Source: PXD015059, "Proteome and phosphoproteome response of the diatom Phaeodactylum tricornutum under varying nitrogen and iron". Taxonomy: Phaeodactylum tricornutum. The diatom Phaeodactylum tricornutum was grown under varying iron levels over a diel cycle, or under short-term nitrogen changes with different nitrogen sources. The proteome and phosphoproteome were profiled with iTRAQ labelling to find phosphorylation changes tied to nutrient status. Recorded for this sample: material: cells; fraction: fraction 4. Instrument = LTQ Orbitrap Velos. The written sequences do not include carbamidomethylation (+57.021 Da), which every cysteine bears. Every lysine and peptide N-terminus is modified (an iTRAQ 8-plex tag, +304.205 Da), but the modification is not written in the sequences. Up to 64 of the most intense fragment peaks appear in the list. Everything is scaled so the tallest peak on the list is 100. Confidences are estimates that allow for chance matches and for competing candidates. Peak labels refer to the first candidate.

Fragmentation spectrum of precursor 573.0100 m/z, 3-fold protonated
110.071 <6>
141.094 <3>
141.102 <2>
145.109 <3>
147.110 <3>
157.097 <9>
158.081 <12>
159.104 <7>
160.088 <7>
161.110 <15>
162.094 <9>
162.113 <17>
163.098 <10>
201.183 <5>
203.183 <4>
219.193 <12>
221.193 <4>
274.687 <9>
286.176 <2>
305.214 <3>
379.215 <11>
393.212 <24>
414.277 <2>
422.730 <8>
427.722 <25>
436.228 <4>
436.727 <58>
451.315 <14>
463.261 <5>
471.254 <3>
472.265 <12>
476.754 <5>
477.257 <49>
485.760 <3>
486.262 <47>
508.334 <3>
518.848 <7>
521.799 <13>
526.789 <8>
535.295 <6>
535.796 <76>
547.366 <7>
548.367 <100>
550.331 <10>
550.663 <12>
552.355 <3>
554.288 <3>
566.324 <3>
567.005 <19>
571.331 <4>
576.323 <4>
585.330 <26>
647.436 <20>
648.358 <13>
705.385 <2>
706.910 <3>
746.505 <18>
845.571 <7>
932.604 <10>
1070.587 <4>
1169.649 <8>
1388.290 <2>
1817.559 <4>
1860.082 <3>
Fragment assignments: 451.32 -> y1 | 548.37 -> y2 | 274.69 -> y2(2+) | 647.44 -> y3 | 746.51 -> y4 | 845.57 -> y5 | 932.60 -> y6 | 648.36 -> b4 | 393.21 -> b5(2+) | 436.73 -> b6(2+) | 486.26 -> b7(2+) | 1070.59 -> b8 | 535.80 -> b8(2+) | 1169.65 -> b9 | 585.33 -> b9(2+) | 427.72 -> b6-18(2+) | 477.26 -> b7-18(2+) | 526.79 -> b8-18(2+) | 576.32 -> b9-18(2+) | 567.01 -> parent-18(3+) | 286.18 -> int(SVV) | 110.07 -> imm. H | 305.21 -> intact tag
Peptide call: ATNGHSVVVPK
Reliability: secure, 99%
Modified residues: only the fixed ones | Chemical formula: C62[13C]14H129N21[15N]2O21 | Precursor mass error: -3.6 ppm | Share of listed intensity explained: 68% | Backbone bonds with an ion: 7 of 10 | Measured neutral mass: 1716.008 Da